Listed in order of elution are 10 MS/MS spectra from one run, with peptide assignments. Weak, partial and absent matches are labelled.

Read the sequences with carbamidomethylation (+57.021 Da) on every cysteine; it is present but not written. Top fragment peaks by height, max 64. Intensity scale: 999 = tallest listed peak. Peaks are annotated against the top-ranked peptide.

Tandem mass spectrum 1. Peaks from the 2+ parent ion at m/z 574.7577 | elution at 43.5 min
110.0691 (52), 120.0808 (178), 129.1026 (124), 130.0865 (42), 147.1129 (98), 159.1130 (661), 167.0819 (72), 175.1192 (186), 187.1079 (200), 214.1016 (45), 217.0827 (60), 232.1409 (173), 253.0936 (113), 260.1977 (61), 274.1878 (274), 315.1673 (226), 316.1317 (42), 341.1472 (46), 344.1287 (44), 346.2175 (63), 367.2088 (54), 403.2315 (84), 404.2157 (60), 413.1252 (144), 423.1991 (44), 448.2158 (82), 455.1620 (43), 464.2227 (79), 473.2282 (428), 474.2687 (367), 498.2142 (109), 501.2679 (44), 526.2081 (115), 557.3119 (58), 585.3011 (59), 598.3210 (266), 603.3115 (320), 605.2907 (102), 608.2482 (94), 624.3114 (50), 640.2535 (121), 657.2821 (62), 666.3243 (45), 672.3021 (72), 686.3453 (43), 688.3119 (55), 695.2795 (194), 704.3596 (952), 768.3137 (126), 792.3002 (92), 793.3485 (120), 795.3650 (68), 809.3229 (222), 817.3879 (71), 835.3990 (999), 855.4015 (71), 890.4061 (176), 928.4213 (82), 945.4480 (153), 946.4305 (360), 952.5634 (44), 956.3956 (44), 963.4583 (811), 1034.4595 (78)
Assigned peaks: 147.1129 (y1), 404.2157 (y4), 688.3119 (y6), 217.0827 (b2), 129.1026 (y1-H2O), 130.0865 (y1-NH3), 315.1673 (y3-H2O), 624.3114 (y6-CH4SO), 110.0691 (imm(H))
Best match: TDMIHM[Oxidation]AGEK, probability 70% / TDM[Oxidation]IHMAGEK, probability 20%
Protein: 15-hydroxyprostaglandin dehydrogenase (g.22184, A0A1B6EI92)
Probable co-eluting peptide: DHCLNQFNSCTDGR (3+, m/z 575.24): 175.1192 (y1), 232.1409 (y2), 253.0936 (b2), 413.1252 (b3), 448.2158 (y4), 526.2081 (b4), 608.2482 (y5), 640.2535 (b5), 695.2795 (y6), 768.3137 (b6), 809.3229 (y7), 956.3956 (y8)

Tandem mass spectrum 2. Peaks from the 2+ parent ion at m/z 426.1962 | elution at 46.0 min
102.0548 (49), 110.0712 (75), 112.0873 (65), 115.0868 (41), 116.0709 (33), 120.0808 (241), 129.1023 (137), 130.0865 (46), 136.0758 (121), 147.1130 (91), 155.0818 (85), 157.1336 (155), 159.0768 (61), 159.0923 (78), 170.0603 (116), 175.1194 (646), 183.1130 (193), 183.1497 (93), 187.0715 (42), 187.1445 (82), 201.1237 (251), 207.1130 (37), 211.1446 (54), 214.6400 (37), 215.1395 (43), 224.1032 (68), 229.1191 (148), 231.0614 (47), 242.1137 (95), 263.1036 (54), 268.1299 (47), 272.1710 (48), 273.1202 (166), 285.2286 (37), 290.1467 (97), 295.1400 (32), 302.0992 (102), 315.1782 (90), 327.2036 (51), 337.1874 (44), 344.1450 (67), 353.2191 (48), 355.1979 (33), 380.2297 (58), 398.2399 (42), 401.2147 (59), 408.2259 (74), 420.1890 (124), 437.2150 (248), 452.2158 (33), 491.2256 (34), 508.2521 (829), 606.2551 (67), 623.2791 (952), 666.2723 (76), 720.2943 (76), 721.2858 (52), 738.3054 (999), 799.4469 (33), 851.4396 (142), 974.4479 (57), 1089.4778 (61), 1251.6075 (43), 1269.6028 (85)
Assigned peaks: 175.1194 (y1), 290.1467 (y2), 437.2150 (y3), 508.2521 (y4), 623.2791 (y5), 738.3054 (y6), 229.1191 (b2), 344.1450 (b3), 273.1202 (y2-NH3), 420.1890 (y3-NH3), 491.2256 (y4-NH3), 606.2551 (y5-NH3), 720.2943 (y6-H2O), 721.2858 (y6-NH3), 201.1237 (a2), 159.0768 (int(DA-CO)), 187.0715 (int(DA)), 231.0614 (int(DD)), 263.1036 (int(FD)), 302.0992 (int(DDA)), 112.0873 (imm(R-NH3)), 120.0808 (imm(F))
Best match: LDDAFDR, probability 90%
Monoisotopic mass: 850.3821 Da; Protein: Uncharacterized protein (g.27461, A0A1B6FIZ4)

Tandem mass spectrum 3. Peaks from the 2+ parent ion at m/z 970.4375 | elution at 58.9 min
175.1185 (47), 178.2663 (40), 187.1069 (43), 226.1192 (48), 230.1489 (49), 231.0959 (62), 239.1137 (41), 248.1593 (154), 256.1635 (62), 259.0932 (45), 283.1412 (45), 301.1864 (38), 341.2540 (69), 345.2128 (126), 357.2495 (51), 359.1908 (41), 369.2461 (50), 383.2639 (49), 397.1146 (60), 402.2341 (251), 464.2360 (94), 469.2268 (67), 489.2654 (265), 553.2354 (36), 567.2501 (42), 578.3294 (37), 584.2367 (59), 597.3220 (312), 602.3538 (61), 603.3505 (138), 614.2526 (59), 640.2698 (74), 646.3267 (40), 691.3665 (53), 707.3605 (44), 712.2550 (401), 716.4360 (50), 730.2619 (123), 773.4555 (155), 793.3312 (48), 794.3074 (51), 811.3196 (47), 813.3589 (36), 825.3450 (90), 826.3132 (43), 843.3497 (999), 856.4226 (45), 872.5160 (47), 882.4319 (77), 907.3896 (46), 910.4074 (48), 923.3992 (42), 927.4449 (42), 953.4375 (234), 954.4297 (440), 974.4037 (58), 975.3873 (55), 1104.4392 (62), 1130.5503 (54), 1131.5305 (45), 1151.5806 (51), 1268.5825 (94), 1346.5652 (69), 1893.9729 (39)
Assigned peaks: 248.1593 (y2), 464.2360 (y4), 691.3665 (y6), 259.0932 (b2), 811.3196 (b7), 974.4037 (b8), 230.1489 (y2-H2O), 359.1908 (y3-H2O), 794.3074 (b7-NH3), 1104.4392 (b9-NH3), 231.0959 (a2)
Best match: EEAQHTDYFQNLSETK, probability 90%
Monoisotopic mass: 1938.8595 Da

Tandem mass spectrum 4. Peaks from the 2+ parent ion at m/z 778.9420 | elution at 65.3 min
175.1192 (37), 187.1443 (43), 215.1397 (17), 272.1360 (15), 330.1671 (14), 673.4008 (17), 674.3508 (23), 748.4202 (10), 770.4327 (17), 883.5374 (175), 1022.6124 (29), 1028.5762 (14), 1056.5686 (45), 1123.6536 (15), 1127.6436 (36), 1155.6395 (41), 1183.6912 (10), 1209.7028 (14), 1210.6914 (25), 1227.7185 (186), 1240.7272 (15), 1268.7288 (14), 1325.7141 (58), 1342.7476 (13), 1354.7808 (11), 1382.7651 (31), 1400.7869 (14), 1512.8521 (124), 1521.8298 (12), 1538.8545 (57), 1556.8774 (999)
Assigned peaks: 175.1192 (y1), 673.4008 (y6), 883.5374 (y8), 1227.7185 (y11), 1342.7476 (y12), 215.1397 (b2), 330.1671 (b3), 674.3508 (b6), 1056.5686 (b10), 1155.6395 (b11), 1268.7288 (b12), 1382.7651 (b13), 272.1360 (y2-NH3), 1022.6124 (y9-NH3), 1123.6536 (y10-NH3), 1209.7028 (y11-H2O), 1210.6914 (y11-NH3), 1325.7141 (y12-NH3), 187.1443 (a2), 1028.5762 (a10), 1127.6436 (a11), 1240.7272 (a12), 1354.7808 (a13), 770.4327 (precursor-NH3^2), 1556.8774 (precursor)
Best match: TLDSTRPITAVLNR, probability 99%
Monoisotopic mass: 1555.8682 Da; Protein: Glycoside hydrolase family 2 catalytic domain-containing protein (g.39280, A0A1B6FBE6)

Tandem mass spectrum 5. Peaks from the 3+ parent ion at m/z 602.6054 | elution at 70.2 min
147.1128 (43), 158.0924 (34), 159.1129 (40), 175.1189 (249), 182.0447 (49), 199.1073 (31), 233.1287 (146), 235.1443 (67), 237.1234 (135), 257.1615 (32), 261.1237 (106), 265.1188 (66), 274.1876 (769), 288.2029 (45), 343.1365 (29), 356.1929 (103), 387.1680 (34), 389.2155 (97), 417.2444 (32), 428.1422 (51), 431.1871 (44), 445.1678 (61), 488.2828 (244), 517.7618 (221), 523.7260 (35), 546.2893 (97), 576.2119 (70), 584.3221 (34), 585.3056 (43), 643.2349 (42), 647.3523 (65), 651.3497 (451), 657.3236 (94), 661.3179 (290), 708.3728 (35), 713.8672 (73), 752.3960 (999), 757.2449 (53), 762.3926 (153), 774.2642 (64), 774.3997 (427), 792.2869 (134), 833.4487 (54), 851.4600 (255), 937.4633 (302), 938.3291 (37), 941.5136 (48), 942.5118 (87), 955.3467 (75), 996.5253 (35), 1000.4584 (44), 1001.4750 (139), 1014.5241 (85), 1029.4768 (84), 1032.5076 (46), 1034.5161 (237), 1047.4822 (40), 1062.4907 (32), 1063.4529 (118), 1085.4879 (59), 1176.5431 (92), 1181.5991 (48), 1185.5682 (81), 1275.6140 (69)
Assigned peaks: 175.1189 (y1), 274.1876 (y2), 389.2155 (y3), 488.2828 (y4), 651.3497 (y5), 752.3960 (y6), 851.4600 (y7), 1014.5241 (y8), 576.2119 (b5), 792.2869 (b7), 955.3467 (b8), 158.0924 (y1-NH3), 257.1615 (y2-NH3), 833.4487 (y7-H2O), 996.5253 (y8-H2O), 774.2642 (b7-H2O), 938.3291 (b8-NH3), 237.1234 (int(TY-CO)), 265.1188 (int(TY)), 445.1678 (int(SQND))
Best match: MSQNDSEYVTYVDVR, probability 99%
Monoisotopic mass: 1804.7938 Da

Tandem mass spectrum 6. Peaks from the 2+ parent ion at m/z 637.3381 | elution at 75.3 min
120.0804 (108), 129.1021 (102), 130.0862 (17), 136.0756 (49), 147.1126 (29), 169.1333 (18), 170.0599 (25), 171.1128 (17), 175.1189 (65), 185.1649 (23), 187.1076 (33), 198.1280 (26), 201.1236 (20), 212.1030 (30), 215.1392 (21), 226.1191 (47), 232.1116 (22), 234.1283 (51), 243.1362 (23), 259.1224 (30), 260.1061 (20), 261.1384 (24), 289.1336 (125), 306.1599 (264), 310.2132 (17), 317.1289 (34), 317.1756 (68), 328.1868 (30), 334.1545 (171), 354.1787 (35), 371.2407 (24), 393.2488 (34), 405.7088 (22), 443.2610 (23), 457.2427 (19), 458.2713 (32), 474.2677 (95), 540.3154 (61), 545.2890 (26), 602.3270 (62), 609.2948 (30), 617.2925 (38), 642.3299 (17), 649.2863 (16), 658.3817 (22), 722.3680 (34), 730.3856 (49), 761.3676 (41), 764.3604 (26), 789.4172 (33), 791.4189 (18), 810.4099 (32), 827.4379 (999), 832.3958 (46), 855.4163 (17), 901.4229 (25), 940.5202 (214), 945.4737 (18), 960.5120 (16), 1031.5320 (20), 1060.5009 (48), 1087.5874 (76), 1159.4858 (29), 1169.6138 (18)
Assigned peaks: 175.1189 (y1), 474.2677 (y4), 602.3270 (y5), 730.3856 (y6), 827.4379 (y7), 940.5202 (y8), 1087.5874 (y9), 334.1545 (b2), 457.2427 (y4-NH3), 810.4099 (y7-NH3), 405.7088 (y7-NH3^2), 306.1599 (a2), 226.1191 (int(PQ)), 354.1787 (int(PQQ)), 120.0804 (imm(F))
Best match: WFLPQQPTTR, probability 99%
Monoisotopic mass: 1272.6615 Da; Protein: Hemocyanin C-terminal domain-containing protein (g.21748, A0A1B6F5E8)

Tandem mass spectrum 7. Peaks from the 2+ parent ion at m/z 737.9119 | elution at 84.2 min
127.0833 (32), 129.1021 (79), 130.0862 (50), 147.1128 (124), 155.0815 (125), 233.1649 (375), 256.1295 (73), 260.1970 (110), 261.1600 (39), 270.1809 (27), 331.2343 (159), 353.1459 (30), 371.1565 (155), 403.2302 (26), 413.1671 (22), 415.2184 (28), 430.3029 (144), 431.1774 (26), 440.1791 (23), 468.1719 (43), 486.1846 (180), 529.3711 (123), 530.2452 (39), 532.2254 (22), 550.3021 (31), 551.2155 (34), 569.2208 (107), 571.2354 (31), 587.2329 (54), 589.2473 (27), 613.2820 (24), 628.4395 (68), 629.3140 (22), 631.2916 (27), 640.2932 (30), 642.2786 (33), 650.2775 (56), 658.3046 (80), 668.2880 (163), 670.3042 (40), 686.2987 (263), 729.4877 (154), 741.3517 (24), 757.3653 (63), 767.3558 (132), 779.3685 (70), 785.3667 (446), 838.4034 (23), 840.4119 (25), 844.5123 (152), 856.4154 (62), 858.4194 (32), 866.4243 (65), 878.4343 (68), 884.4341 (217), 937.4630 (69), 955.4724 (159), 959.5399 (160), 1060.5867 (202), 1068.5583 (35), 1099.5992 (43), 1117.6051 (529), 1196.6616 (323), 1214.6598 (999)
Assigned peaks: 147.1128 (y1), 260.1970 (y2), 331.2343 (y3), 430.3029 (y4), 529.3711 (y5), 628.4395 (y6), 729.4877 (y7), 844.5123 (y8), 959.5399 (y9), 1060.5867 (y10), 1117.6051 (y11), 1214.6598 (y12), 261.1600 (b2), 129.1021 (y1-H2O), 130.0862 (y1-NH3), 1099.5992 (y11-H2O), 550.3021 (y11-H2O^2), 1196.6616 (y12-H2O), 233.1649 (a2), 155.0815 (int(PG)), 256.1295 (int(PGT)), 270.1809 (int(VVA)), 371.1565 (int(PGTD)), 415.2184 (int(DTVV)), 431.1774 (int(DDTV)), 486.1846 (int(PGTDD)), 587.2329 (int(PGTDDT))
Best match: FIPGTDDTVVVALK, probability 99%
Monoisotopic mass: 1473.8079 Da

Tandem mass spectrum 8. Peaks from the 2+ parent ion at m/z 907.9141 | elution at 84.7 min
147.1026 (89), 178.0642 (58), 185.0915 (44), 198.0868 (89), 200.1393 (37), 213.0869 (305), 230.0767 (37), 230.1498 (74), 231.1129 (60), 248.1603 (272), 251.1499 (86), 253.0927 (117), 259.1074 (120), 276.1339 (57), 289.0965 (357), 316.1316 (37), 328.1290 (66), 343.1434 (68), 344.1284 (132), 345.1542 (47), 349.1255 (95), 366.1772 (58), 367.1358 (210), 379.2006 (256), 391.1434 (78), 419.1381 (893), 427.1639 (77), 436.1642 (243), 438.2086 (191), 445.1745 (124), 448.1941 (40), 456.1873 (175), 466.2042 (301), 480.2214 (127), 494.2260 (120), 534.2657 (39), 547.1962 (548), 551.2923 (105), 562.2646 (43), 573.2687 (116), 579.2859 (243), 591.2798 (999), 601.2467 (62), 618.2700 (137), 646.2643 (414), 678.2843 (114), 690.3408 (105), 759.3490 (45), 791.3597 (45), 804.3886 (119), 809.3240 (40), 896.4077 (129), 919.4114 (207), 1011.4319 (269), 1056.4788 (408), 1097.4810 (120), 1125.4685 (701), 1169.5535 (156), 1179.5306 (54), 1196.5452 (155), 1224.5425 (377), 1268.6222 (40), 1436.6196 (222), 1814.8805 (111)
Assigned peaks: 248.1603 (y2), 379.2006 (y3), 494.2260 (y4), 591.2798 (y5), 690.3408 (y6), 804.3886 (y7), 919.4114 (y8), 1056.4788 (y9), 1169.5535 (y10), 1268.6222 (y11), 259.1074 (b2), 419.1381 (b3), 547.1962 (b4), 646.2643 (b5), 759.3490 (b6), 896.4077 (b7), 1011.4319 (b8), 1125.4685 (b9), 1224.5425 (b10), 1436.6196 (b12), 230.1498 (y2-H2O), 573.2687 (y5-H2O), 231.1129 (a2), 391.1434 (a3), 618.2700 (a5), 1097.4810 (a9), 1196.5452 (a10), 185.0915 (int(PD-CO)), 213.0869 (int(PD)), 230.0767 (int(DN)), 251.1499 (int(IH)), 253.0927 (int(HD)), 289.0965 (int(CQ)), 344.1284 (int(PDM)), 366.1772 (int(IHD)), 367.1358 (int(HDN)), 436.1642 (int(FCQ)), 445.1745 (int(PDMT)), 466.2042 (int(HDNV)), 480.2214 (int(IHDN))
Best match: [Gln->pyro-Glu]-QFCQVIHDNVPDMTK, probability 99%
Monoisotopic mass: 1813.8127 Da; Protein: EF-hand domain-containing protein (g.40044, A0A1B6FWI5)

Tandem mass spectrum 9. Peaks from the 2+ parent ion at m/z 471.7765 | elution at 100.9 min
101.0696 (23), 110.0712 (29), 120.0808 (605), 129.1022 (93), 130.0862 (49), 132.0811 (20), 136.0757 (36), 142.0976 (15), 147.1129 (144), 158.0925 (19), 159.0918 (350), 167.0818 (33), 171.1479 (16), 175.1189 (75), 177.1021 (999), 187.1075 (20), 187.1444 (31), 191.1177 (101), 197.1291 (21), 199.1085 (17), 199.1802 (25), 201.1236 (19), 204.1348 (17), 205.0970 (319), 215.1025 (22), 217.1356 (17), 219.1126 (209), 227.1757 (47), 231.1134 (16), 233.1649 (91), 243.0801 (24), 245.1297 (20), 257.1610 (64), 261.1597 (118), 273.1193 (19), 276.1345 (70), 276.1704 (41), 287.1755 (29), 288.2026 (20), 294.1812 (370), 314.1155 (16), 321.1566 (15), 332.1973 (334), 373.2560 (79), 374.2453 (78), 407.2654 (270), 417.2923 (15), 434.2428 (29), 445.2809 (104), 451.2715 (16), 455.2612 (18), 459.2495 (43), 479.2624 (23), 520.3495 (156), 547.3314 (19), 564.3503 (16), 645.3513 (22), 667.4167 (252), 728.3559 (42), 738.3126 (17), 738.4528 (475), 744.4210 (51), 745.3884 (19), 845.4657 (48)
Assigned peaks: 147.1129 (y1), 294.1812 (y2), 407.2654 (y3), 520.3495 (y4), 667.4167 (y5), 738.4528 (y6), 205.0970 (b2), 276.1345 (b3), 129.1022 (y1-H2O), 130.0862 (y1-NH3), 276.1704 (y2-H2O), 177.1021 (a2), 191.1177 (int(FA-CO)), 199.1802 (int(IL-CO)), 219.1126 (int(FA)), 227.1757 (int(IL)), 233.1649 (int(FI-CO)), 261.1597 (int(FI)), 332.1973 (int(AFI)), 374.2453 (int(FIL)), 445.2809 (int(AFIL)), 479.2624 (int(FAFI)), 120.0808 (imm(F))
Best match: GFAFILFK, probability 99%
Monoisotopic mass: 941.5375 Da; Protein: RRM domain-containing protein (g.21648, A0A1B6GXQ8)

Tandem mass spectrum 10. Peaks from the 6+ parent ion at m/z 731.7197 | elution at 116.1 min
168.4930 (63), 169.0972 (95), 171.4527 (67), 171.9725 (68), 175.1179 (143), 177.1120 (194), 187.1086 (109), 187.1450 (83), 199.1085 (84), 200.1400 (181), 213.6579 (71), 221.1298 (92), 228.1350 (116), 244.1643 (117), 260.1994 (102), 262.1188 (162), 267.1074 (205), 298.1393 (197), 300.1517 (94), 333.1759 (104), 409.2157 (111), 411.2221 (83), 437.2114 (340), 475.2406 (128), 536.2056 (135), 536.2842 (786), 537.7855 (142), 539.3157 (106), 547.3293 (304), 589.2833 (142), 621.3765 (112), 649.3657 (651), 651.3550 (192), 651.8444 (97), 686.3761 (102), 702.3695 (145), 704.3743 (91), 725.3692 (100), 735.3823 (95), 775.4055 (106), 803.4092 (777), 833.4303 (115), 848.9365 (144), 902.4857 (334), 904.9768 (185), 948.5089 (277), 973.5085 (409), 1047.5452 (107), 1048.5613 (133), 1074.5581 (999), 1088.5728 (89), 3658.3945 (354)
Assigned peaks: 175.1179 (y1), 475.2406 (y3), 589.2833 (y4), 702.3695 (y5), 803.4092 (y6), 902.4857 (y7), 973.5085 (y8), 1074.5581 (y9), 537.7855 (y9^2), 651.3550 (y11^2), 775.4055 (y13^2), 267.1074 (b2), 437.2114 (b4), 536.2842 (b5), 649.3657 (b6), 948.5089 (b9), 904.9768 (b17^2), 725.3692 (b14-H2O^2), 409.2157 (a4), 169.0972 (int(PA)), 200.1400 (int(NL-CO)), 228.1350 (int(NL)), 262.1188 (int(FN)), 298.1393 (int(PAE)), 300.1517 (int(EGI)), 411.2221 (int(PAEL)), 536.2056 (int(PGHED))
Best match: HEGIVILADVPGHEDLIKPAELFNLDTFNITAVTLNHYR, probability 90%
Monoisotopic mass: 4384.2856 Da; Protein: Enoyl reductase (ER) domain-containing protein (g.21253, A0A1B6H1I6)

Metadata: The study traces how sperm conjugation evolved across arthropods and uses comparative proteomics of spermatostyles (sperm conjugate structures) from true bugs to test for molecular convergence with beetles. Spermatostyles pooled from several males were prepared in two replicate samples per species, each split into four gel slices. Recorded for this sample: organism: Cuerna striata; material: spermatostyles (pooled from several males); extract: SDS-PAGE gel slice, in-gel tryptic digest; fraction: gel slice 3. The protease used was trypsin. Measured on Orbitrap Fusion Lumos.